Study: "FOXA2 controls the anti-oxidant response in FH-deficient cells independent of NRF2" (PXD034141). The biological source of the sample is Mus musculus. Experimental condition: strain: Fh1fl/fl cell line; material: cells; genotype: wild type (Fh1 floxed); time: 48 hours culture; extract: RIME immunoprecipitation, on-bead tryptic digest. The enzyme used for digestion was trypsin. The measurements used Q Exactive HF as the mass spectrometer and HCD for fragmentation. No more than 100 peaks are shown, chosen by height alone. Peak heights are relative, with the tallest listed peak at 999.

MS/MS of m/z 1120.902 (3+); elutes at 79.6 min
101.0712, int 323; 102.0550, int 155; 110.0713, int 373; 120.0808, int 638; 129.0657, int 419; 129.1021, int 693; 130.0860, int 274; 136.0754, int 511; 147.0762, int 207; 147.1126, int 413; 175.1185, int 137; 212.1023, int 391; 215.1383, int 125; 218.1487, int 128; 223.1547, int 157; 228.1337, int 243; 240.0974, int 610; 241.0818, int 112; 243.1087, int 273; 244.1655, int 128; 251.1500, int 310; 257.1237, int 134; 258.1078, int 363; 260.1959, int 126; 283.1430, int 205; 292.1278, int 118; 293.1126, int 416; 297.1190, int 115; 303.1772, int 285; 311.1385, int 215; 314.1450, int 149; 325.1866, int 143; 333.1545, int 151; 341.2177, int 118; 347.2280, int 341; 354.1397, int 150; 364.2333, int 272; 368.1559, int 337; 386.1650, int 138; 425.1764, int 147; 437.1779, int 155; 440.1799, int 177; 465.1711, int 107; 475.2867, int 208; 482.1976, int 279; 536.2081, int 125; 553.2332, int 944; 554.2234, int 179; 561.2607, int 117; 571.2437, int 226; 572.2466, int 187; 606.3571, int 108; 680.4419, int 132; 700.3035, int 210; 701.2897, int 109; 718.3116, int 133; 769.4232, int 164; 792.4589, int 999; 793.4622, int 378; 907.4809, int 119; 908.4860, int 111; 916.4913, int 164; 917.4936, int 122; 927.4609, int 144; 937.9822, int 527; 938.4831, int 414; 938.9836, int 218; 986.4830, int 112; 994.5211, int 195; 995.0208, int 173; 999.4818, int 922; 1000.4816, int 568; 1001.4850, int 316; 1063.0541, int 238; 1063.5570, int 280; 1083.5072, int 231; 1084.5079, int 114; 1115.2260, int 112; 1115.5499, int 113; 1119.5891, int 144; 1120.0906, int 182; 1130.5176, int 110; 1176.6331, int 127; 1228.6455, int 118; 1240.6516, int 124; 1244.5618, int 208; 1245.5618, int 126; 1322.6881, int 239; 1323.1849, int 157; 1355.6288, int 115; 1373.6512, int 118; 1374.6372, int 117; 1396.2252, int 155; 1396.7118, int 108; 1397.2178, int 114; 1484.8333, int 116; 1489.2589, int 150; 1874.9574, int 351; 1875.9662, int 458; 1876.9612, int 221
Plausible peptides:
- EQQNAFYEILHLPNLTEEQRN(deam)GFIQSLK (fairly high, 95%)
Modified residues: deamidation on N21; Intensity explained: 67%; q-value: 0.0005; Protein: Immunoglobulin G-binding protein A (spa, P38507); Residues: 277-304; Species: Staphylococcus aureus; Residues whose order the peaks leave open: E1-Q2, N4-A5, E8-L10, P13-R20, G22-I24
Annotation:
101.0712 → immonium Q
102.0550 → a_1
110.0713 → immonium H
120.0808 → immonium F
129.1021 → y_1-H2O
130.0860 → y_1-NH3
136.0754 → immonium Y
147.1126 → y_1
212.1023 → PN internal
215.1383 → LT internal
223.1547 → LH-CO internal
228.1337 → NL internal
240.0974 → b_2-H2O
241.0818 → b_2-NH3
243.1087 → QN internal
251.1500 → LH internal
257.1237 → QQ internal
258.1078 → b_2
260.1959 → y_2
283.1430 → FY-CO internal
293.1126 → YE internal
311.1385 → FY internal
314.1450 → QNA internal
325.1866 → LPN internal
333.1545 → NAF internal
347.2280 → y_3
364.2333 → ILH internal
368.1559 → b_3-H2O
386.1650 → b_3
440.1799 → FYE internal
475.2867 → y_4
482.1976 → b_4-H2O
553.2332 → b_5-H2O
554.2234 → b_5-NH3
571.2437 → b_5
700.3035 → b_6-H2O
701.2897 → b_6-NH3
718.3116 → b_6
792.4589 → y_7
793.4622 → y_7 isotope
907.4809 → y_8
908.4860 → y_8 isotope
937.9822 → y_16^2+
938.4831 → y_16^2+ isotope
938.9836 → y_16^2+ 2nd isotope
994.5211 → y_17^2+
995.0208 → y_17^2+ isotope
1063.0541 → y_18^2+
1063.5570 → y_18^2+ isotope
1115.2260 → p-NH3^3+
1240.6516 → y_21^2+
1355.6288 → b_11-H2O
1373.6512 → b_11
1874.9574 → y_16
1875.9662 → y_16 isotope
1876.9612 → y_16 2nd isotope